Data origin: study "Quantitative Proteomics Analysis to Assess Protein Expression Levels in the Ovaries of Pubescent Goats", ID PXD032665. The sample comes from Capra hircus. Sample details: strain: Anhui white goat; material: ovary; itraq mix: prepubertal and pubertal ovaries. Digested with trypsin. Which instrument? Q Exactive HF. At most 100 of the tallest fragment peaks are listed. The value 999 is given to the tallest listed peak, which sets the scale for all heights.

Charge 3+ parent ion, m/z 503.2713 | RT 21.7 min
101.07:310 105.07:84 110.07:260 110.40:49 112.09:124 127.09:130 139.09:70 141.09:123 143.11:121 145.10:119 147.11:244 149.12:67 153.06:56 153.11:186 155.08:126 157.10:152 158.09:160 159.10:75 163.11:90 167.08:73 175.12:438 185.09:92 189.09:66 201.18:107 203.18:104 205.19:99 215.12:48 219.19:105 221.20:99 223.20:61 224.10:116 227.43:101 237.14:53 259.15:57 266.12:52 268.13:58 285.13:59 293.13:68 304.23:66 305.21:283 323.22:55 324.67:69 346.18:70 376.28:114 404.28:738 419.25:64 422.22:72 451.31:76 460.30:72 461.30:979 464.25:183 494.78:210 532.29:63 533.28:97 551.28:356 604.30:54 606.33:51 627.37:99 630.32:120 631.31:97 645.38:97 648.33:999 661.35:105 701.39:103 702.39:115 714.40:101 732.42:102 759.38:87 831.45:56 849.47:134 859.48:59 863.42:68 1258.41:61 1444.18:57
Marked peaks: 175.12 is y1 +R | 464.25 is y4 +TST | 551.28 is y5 +S | 648.33 is y6 +P | 324.67 is y6^2 | 863.42 is y8 +SQ | 404.28 is b1 +[iTRAQ8plex]-V | 461.30 is b2 +G | 645.38 is b4 +PS | 732.42 is b5 +S | 158.09 is y1-NH3 | 346.18 is y3-NH3 | 630.32 is y6-H2O | 631.31 is y6-NH3 | 627.37 is b4-H2O | 714.40 is b5-H2O | 376.28 is a1 | 127.09 is internal-GP-CO | 155.08 is internal-GP | 157.10 is internal-PS-CO | 167.08 is internal-PS-H2O | 185.09 is internal-PS | 189.09 is internal-ST | 101.07 is immonium Q | 112.09 is immonium R-NH3 | 305.21 is intact tag
Top hit: [iTRAQ8plex]-VGPSSQPSTSTR, probability 99%
Chemical formula: C55[13C]7H106N19[15N]O23 | Calculated monoisotopic mass: 1506.7945 Da | Intensity explained: 58% | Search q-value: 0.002 | Measured neutral mass: 1506.792 Da | Order not shown by the fragments: P3-S4, T9-T11